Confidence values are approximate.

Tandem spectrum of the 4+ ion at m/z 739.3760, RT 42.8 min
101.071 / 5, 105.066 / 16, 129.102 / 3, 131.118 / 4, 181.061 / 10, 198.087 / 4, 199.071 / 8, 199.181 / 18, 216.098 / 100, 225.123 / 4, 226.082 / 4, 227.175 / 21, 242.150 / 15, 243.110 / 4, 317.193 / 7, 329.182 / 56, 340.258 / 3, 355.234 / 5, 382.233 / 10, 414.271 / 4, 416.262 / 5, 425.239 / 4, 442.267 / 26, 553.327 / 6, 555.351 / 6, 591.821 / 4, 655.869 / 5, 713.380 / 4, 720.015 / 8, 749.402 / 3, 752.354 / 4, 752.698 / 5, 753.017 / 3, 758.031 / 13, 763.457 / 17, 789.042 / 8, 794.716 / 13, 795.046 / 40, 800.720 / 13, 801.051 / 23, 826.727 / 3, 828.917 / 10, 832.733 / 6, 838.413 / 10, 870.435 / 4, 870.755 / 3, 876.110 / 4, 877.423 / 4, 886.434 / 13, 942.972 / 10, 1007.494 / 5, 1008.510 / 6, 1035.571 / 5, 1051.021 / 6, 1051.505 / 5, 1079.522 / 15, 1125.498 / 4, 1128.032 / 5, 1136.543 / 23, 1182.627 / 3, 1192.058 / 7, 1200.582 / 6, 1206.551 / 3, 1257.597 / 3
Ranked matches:
1) SQILIQNGSEIDC[Carbamidomethyl]ADKFGNTPLHVAAR, 99%
Mods: carbamidomethylation on C13 | Formula: C126H204N38O42S | Precursor mass error: +1.1 ppm | Matched intensity: 76% | Protein: Serine/threonine-protein phosphatase 6 regulatory ankyrin repeat subunit C (ANKRD52, Q8NB46) | Location: 322-348 | Precursor neutral mass: 2953.475 Da
Assigned peaks: imm Q = 101.07; b2-H2O = 198.09; b2-NH3 = 199.07; IL-CO internal = 199.18; b2 = 216.10; IL internal = 227.18; QI internal = 242.15; QN internal = 243.11; y3 = 317.19; b3 = 329.18; ILI internal = 340.26; QIL internal = 355.23; y7(2+) = 382.23; a4 = 414.27; y4 = 416.26; b4-NH3 = 425.24; b4 = 442.27; y5 = 553.33; b5 = 555.35; y11(2+) = 591.82; y12(2+) = 655.87; y13(2+) = 713.38; y20(3+) = 720.02; y21(3+) = 758.03; y7 = 763.46; y22(3+) = 800.72; y22(3+)+i = 801.05; y15(2+) = 828.92; y23(3+) = 838.41; y24(3+) = 876.11; y16-H2O(2+) = 877.42; y16(2+) = 886.43; y17(2+) = 942.97; y18(2+) = 1007.49; y10 = 1035.57; y20(2+) = 1079.52; y21-NH3(2+) = 1128.03; y21(2+) = 1136.54; y22-NH3(2+) = 1192.06; y22(2+) = 1200.58

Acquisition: Organism of origin: Homo sapiens. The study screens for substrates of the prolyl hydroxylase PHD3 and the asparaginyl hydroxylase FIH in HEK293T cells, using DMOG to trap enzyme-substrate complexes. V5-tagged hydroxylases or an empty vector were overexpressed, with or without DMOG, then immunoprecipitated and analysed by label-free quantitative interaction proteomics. Experimental condition: strain: HEK293T; medium: DMEM with 10% fetal calf serum and 2 mM glutamine; method: Q Exactive, HCD, label-free. Protein cleavage by trypsin. Fragment ions were generated by HCD.